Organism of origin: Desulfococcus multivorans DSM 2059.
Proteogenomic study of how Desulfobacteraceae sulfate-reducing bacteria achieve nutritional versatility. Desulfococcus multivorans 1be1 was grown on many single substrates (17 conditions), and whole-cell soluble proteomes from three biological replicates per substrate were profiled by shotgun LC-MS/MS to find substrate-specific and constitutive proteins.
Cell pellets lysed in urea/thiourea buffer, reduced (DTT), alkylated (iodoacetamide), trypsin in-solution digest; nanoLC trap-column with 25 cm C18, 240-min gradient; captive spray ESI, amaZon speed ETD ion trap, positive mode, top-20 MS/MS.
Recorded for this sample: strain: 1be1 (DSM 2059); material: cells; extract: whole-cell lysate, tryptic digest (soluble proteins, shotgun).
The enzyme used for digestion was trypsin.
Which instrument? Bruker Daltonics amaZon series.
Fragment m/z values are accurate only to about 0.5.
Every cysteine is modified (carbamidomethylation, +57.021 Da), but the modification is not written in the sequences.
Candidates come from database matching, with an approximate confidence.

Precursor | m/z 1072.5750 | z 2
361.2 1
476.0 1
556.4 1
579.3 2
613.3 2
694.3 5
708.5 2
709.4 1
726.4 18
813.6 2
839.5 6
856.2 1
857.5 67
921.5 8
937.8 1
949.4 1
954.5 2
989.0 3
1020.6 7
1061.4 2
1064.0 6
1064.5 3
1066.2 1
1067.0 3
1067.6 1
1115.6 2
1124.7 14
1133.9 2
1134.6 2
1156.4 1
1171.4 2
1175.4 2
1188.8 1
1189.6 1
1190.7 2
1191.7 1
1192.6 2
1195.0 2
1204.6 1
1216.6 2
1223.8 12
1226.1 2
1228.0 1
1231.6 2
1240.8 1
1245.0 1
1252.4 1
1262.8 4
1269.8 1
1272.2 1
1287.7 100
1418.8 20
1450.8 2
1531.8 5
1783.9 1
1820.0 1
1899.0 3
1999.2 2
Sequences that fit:
#1 GITDLILMPGLVNLDFADVK (high)
Chemical formula: C98H162N22O29S | Monoisotopic mass: 2143.1599 Da | Bonds covered: 10 of 19 | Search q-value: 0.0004 | Species: Desulfococcus multivorans | Order taken from the database: G1-I6, G10-L11, N13-L14, F16-A17, V19-K20
Ions assigned: 1287.7 [y(12)] | 857.5 [b(8)] | 1418.8 [y(13)] | 726.4 [b(7)] | 1124.7 [b(11)] | 1223.8 [b(12)] | 921.5 [y(8)] | 1020.6 [y(9)] | 839.5 [b(8)-H2O] | 1531.8 [y(14)] | 694.3 [y(6)] | 1899.0 [b(18)] | 579.3 [y(5)] | 613.3 [b(6)] | 708.5 [b(7)-H2O] | 1190.7 [y(11)] | 1115.6 [y(10)-H2O] | 1191.7 [y(11) 13C] | 361.2 [y(3)]